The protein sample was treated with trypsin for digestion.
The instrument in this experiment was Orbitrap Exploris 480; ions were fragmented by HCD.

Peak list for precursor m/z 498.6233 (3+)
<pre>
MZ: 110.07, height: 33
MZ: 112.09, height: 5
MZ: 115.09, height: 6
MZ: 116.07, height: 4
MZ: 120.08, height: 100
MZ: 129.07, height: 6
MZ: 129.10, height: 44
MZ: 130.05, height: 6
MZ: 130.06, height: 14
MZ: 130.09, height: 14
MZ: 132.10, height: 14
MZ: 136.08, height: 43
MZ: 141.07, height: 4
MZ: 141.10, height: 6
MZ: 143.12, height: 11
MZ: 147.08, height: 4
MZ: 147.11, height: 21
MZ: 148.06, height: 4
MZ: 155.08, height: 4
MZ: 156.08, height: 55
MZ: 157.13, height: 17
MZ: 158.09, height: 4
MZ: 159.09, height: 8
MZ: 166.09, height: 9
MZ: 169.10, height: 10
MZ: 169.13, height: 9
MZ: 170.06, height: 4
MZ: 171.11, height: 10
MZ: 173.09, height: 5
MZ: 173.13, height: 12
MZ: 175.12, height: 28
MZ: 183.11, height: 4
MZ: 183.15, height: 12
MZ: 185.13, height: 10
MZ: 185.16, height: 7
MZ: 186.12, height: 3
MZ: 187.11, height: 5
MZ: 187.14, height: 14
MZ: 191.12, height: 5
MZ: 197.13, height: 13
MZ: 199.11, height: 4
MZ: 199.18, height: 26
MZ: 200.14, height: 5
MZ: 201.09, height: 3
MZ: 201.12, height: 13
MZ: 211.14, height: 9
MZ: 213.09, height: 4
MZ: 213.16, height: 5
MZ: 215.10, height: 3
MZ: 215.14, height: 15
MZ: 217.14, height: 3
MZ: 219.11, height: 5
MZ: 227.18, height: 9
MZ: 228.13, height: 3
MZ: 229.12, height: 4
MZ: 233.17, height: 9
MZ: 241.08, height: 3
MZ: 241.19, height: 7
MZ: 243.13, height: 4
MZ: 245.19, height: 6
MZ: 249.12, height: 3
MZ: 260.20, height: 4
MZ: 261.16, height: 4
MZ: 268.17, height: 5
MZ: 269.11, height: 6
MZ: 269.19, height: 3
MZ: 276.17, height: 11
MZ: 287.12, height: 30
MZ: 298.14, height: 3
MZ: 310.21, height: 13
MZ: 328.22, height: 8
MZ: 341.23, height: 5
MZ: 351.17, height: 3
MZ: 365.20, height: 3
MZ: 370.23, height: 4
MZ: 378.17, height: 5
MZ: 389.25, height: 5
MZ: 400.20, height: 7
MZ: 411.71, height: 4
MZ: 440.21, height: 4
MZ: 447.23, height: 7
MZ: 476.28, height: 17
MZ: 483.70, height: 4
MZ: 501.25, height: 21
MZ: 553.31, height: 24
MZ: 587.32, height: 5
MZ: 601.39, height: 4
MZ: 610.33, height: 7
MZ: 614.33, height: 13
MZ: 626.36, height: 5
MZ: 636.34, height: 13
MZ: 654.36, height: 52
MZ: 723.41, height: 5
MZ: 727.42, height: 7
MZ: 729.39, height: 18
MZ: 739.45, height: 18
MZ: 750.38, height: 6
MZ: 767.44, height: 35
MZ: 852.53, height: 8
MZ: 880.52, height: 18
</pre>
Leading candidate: AIRPDTILITIMH
Match confidence: firm
Other possibilities: none
Modifications: none
Formula: C67H116N18O18S
Share of listed intensity explained: 35%
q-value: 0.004
Fragment assignments:
imm. H 110.07
imm. R-NH3 112.09
y1 156.08
a2 157.13
b2 185.13
y2-H2O 269.11
y2 287.12
TIL-H2O internal 310.21
TIL internal 328.22
b3 341.23
y3 400.20
y4 501.25
b5 553.31
y5 614.33
a6 626.36
b6-H2O 636.34
b6 654.36
y6 727.42
a7 739.45
b7 767.44
a8 852.53
b8 880.52